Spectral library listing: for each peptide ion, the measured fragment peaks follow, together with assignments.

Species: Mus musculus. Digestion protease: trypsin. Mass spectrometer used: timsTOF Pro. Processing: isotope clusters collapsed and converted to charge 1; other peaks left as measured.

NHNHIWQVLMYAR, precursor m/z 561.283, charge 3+
  m/z: 308.650, i: 11, ion: b5²⁺
  m/z: 366.153, i: 8, ion: b3
  m/z: 401.697, i: 9
  m/z: 416.261, i: 11
  m/z: 417.157, i: 8
  m/z: 451.716, i: 14
  m/z: 465.720, i: 13, ion: b7²⁺
  m/z: 475.218, i: 14, ion: a4
  m/z: 503.208, i: 53, ion: b4
  m/z: 517.251, i: 8
  m/z: 519.213, i: 18
  m/z: 540.258, i: 78, ion: y4
  m/z: 547.300, i: 23
  m/z: 569.252, i: 13
  m/z: 571.264, i: 8
  m/z: 616.293, i: 45, ion: b5
  m/z: 633.252, i: 62
  m/z: 653.341, i: 100, ion: y5
  m/z: 710.364, i: 47
  m/z: 718.341, i: 27
  m/z: 746.337, i: 47
  m/z: 752.411, i: 70, ion: y6
  m/z: 802.367, i: 17, ion: b6
  m/z: 817.427, i: 7
  m/z: 821.393, i: 14
  m/z: 839.405, i: 78
  m/z: 845.408, i: 15
  m/z: 862.459, i: 16
  m/z: 880.468, i: 37, ion: y7
  m/z: 914.412, i: 8
  m/z: 931.433, i: 35
  m/z: 938.474, i: 50
  m/z: 975.458, i: 14
  m/z: 1030.505, i: 18
  m/z: 1066.537, i: 10, ion: y8
  m/z: 1368.769, i: 7
  m/z: 1664.797, i: 14
  m/z: 1681.831, i: 17, ion: precursor
  m/z: 1683.814, i: 29
  m/z: 1872.778, i: 13
Confidence: high, 99%

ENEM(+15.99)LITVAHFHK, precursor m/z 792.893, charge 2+
  m/z: 339.100, i: 2
  m/z: 355.123, i: 2, ion: b3-H2O
  m/z: 373.134, i: 3, ion: b3
  m/z: 403.101, i: 1
  m/z: 431.237, i: 4, ion: y3
  m/z: 502.159, i: 10, ion: b4-H2O
  m/z: 520.171, i: 3, ion: b4
  m/z: 556.310, i: 4
  m/z: 568.300, i: 7, ion: y4
  m/z: 615.241, i: 2, ion: b5-H2O
  m/z: 633.253, i: 7, ion: b5
  m/z: 639.331, i: 7, ion: y5
  m/z: 665.348, i: 1
  m/z: 669.366, i: 2
  m/z: 693.345, i: 2
  m/z: 700.316, i: 1
  m/z: 738.400, i: 7, ion: y6
  m/z: 822.443, i: 1
  m/z: 839.450, i: 20, ion: y7
  m/z: 952.535, i: 11, ion: y8
  m/z: 1028.489, i: 1
  m/z: 1066.605, i: 1
  m/z: 1208.510, i: 2
  m/z: 1208.625, i: 6
  m/z: 1213.661, i: 2
  m/z: 1323.682, i: 2, ion: y11-H2O
  m/z: 1341.697, i: 6, ion: y11
  m/z: 1392.679, i: 1
  m/z: 1403.698, i: 2
  m/z: 1438.670, i: 2, ion: b12
  m/z: 1455.733, i: 1, ion: y12
  m/z: 1466.704, i: 2
  m/z: 1502.767, i: 9
  m/z: 1518.756, i: 1
  m/z: 1520.783, i: 16
  m/z: 1541.756, i: 2
  m/z: 1548.747, i: 3
  m/z: 1566.766, i: 26
  m/z: 1584.780, i: 100, ion: precursor
  m/z: 1588.745, i: 3
Confidence: high, 99%